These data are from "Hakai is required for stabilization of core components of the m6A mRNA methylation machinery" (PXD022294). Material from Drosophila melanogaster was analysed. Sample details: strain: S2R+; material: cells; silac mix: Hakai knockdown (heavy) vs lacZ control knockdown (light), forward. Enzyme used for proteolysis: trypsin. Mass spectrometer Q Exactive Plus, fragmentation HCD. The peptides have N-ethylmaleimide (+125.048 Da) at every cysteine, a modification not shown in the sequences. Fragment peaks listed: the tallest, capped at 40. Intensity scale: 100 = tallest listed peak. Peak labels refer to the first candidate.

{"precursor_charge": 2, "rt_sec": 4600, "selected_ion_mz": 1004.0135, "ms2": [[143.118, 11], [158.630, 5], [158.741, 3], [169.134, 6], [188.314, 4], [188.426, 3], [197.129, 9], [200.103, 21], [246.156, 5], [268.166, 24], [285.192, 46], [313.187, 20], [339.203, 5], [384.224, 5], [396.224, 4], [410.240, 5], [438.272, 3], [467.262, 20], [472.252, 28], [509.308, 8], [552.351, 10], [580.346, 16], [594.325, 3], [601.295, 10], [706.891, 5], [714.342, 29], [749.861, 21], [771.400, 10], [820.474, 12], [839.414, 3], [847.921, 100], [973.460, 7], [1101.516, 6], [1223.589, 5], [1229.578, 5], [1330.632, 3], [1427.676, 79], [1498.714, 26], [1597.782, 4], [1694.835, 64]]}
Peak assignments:
ion	m/z
y2	246.156
y4	472.252
y5	601.295
y7	771.400
y9	973.460
y10	1101.516
y12	1229.578
y13	1330.632
y14	1427.676
y14^2+	714.342
y15	1498.714
y15^2+	749.861
y16	1597.782
y17	1694.835
y17^2+	847.921
b3	200.103
b4	313.187
b5	410.240
b6	509.308
b7	580.346
y17-NH3^2+	839.414
a4	285.192
a7	552.351
int. PV-CO	169.134
int. PV	197.129
int. GIP	268.166
int. AGIP	339.203
Rank 1: AAGIPVAPTGAQSDAVEPEAR
Confidence: almost certain, 99%
Modified residues: none; Calculated mass: 2006.0069 Da; Intensity explained: 87%; Backbone bonds with an ion: 13 of 20; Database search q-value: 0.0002; Protein's organism: Drosophila melanogaster; Observed mass: 2006.012 Da